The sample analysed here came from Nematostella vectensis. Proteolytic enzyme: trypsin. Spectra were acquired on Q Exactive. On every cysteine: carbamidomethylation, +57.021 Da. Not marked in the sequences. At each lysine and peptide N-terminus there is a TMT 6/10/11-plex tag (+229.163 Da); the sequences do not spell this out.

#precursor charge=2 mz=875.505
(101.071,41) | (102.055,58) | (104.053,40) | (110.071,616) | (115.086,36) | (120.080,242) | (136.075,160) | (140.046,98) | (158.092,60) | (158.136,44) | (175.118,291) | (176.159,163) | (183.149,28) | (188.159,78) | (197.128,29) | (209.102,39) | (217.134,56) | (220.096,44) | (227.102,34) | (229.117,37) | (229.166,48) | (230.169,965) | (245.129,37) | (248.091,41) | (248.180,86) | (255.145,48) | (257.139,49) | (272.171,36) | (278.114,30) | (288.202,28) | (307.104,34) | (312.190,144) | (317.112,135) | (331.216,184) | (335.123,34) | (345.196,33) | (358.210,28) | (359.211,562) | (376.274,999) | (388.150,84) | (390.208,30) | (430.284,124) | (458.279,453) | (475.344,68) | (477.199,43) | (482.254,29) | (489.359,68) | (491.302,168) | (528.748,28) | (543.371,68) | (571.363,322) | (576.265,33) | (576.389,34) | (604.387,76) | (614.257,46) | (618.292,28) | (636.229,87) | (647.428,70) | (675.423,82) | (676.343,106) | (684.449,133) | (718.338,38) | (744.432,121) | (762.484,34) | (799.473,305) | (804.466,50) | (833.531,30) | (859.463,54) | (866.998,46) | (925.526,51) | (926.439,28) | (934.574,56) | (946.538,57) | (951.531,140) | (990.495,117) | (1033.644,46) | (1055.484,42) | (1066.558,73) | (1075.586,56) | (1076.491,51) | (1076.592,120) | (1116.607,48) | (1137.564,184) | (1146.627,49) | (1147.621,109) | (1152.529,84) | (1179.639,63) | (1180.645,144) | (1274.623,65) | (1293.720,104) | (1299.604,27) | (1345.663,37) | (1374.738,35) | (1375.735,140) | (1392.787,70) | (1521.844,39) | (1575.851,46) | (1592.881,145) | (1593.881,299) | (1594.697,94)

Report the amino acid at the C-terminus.
K, lysine.

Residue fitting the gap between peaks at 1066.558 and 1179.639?
It works out to 113.081, which fits leucine or isoleucine (L/I) (residue mass 113.084).

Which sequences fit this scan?
#1 EVILDFEALDK, 0.99

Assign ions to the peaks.
102.055 imm. E
120.080 imm. F
230.169 intact tag
331.216 a1
359.211 b1
376.274 y1
430.284 a2
458.279 b2
491.302 y2
543.371 a3
571.363 b3
604.387 y3
675.423 y4
684.449 b4
799.473 b5
804.466 y5
866.998 prec-NH3²⁺
946.538 b6
951.531 y6
1066.558 y7
1075.586 b7
1146.627 b8
1179.639 y8
1374.738 b10

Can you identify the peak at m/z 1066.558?
m/z 1066.558 corresponds to y7, i.e. the last 7 residues (DFEALDK), charge 1+.